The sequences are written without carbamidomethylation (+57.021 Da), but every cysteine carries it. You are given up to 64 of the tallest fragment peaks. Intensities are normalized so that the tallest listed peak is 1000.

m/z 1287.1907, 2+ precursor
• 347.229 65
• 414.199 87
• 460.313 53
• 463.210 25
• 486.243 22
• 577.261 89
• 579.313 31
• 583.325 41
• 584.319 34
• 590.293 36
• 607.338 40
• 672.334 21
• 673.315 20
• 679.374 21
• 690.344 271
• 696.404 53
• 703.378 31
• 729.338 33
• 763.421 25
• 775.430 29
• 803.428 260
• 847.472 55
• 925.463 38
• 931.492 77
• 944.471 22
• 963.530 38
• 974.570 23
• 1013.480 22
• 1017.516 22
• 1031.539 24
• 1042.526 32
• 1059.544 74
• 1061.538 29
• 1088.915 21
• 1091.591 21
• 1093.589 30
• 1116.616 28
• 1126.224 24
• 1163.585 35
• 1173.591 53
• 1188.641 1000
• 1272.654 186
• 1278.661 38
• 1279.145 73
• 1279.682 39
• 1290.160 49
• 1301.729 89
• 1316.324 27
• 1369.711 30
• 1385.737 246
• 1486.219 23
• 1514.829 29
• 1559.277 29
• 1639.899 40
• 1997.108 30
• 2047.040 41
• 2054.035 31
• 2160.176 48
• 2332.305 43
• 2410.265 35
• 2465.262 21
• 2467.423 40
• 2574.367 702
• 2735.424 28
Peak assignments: y3 +TVK 347.229, y4 +L 460.313, y7 +CNL 847.472, y9 +PF 1091.591, y10 +P 1188.641, y11 +I 1301.729, y13 +NV 1514.829, y17 1997.108, y18 +Y 2160.176, b4 414.199, b5 +Y 577.261, b6 +L 690.344, b7 +I 803.428, b8 +Q 931.492, b9 +Q 1059.544, b10 +N 1173.591, b11 +V 1272.654, b12 +I 1385.737, b6-H2O 672.334, b6-NH3 673.315, b9-NH3 1042.526, b21-NH3 2410.265, a7 775.430, precursor-NH3²⁺ 1278.661, internal PPFCNL 729.338
Likeliest peptide: DQVAYLIQQNVIPPFCNLLTVK
Confidence: almost certain
Mods: only the fixed ones
Formula: C118H189N29O33S
Intensity explained: 60%
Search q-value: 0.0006
Taxon: Mus musculus
Neutral mass: 2572.367 Da
Order not shown by the fragments: D1-A4, P14-F15, C16-L18, T20-K22

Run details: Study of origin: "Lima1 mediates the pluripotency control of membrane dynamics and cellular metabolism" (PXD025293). organism=Mus musculus. Protein cleavage by trypsin. For these measurements the instrument was timsTOF Pro. The peak lists were processed by MaxQuant, which moves fragments of known charge to their 1+ m/z.